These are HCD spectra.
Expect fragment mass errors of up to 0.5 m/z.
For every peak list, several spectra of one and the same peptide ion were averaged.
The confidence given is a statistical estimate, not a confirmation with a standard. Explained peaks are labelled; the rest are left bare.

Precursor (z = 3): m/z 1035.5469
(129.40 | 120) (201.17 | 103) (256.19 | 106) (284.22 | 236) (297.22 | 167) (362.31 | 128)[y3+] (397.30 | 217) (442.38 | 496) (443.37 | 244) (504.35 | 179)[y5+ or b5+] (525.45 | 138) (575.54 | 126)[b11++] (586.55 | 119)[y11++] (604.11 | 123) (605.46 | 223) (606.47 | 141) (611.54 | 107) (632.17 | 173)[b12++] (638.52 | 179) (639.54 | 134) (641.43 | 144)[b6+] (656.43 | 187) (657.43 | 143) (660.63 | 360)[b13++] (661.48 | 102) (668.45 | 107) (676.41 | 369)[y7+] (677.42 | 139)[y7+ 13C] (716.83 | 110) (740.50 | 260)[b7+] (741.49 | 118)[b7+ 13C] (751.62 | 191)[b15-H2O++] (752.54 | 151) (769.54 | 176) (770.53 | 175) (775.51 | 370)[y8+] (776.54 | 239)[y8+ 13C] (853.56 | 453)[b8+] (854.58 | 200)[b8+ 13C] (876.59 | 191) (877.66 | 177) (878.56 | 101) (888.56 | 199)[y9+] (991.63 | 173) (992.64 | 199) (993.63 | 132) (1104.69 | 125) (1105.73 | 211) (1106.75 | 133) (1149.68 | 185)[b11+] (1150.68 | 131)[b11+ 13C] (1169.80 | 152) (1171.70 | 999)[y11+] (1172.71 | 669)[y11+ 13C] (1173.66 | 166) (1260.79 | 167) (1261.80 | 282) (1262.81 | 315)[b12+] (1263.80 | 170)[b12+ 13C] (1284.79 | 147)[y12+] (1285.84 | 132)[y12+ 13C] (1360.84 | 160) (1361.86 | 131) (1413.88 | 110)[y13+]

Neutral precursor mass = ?
It is 3103.619 Da, since (m/z − 1.00728) × 3 gives that value.

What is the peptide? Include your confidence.
TSDSLHVLPAQLGLSTAELPWLVGDAASQK (99%)

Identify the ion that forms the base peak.
mz=1171.70; ion=y11+; description=the last 11 residues (PWLVGDAASQK), charge 1+